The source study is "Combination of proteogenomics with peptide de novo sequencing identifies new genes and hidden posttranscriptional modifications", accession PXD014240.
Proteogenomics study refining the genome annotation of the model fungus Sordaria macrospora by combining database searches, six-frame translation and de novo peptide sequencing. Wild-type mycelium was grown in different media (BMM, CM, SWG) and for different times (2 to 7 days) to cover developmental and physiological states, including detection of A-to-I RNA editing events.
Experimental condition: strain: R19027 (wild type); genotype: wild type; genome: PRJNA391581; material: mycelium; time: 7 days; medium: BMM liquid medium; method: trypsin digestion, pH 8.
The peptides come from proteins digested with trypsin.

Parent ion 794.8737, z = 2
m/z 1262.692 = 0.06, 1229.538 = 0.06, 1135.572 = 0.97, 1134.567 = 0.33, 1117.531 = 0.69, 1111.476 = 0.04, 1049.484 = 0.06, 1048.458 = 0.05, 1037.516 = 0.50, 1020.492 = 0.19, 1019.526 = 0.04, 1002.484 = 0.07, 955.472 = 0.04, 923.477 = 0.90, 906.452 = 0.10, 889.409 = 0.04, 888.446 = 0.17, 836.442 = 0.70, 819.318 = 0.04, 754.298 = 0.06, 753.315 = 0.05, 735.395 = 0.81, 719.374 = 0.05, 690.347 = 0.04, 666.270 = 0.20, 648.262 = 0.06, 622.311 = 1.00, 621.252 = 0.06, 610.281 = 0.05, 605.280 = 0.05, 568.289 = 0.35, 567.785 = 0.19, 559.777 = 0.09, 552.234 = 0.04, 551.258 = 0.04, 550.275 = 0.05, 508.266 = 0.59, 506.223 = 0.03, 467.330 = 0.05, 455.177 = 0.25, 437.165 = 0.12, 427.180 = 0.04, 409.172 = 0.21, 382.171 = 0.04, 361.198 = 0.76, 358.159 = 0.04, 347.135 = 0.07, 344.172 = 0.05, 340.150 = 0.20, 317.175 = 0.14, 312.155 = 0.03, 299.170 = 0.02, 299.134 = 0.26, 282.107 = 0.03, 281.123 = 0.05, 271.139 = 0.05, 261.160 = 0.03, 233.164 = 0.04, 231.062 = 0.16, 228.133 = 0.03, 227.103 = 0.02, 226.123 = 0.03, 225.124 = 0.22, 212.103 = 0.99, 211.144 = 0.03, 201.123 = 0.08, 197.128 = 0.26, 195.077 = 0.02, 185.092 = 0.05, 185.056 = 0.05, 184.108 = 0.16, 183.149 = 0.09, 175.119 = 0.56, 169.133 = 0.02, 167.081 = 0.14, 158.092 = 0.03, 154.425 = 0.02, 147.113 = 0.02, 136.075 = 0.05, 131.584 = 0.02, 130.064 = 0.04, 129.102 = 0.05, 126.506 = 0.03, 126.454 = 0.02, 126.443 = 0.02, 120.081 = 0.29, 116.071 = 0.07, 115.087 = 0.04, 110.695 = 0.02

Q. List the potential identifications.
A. (pyro)-QLDDPNSTLNFWR [near certain]

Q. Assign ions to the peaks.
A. 175.119 = y1, 361.198 = y2, 508.266 = y3, 622.311 = y4, 735.395 = y5, 836.442 = y6, 923.477 = y7, 1037.516 = y8, 1134.567 = y9, 567.785 = y9^2, 225.124 = b2, 340.150 = b3, 455.177 = b4, 552.234 = b5, 666.270 = b6, 158.092 = y1-NH3, 344.172 = y2-NH3, 605.280 = y4-NH3, 906.452 = y7-NH3, 1020.492 = y8-NH3, 1117.531 = y9-NH3, 437.165 = b4-H2O, 648.262 = b6-H2O, 197.128 = a2, 312.155 = a3, 427.180 = a4, 184.108 = int PN-CO, 212.103 = int PN, 228.133 = int LN, 231.062 = int DD, 281.123 = int PNS-H2O, 299.134 = int PNS, 120.081 = immonium F

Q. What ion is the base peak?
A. m/z 622.311 is due to y4, that is, the last 4 residues (NFWR), charge 1+.

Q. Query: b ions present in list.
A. b2, b3, b4, b5 and b6.

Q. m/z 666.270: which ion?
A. m/z 666.270 corresponds to b6, i.e. the first 6 residues (QLDDPN), charge 1+.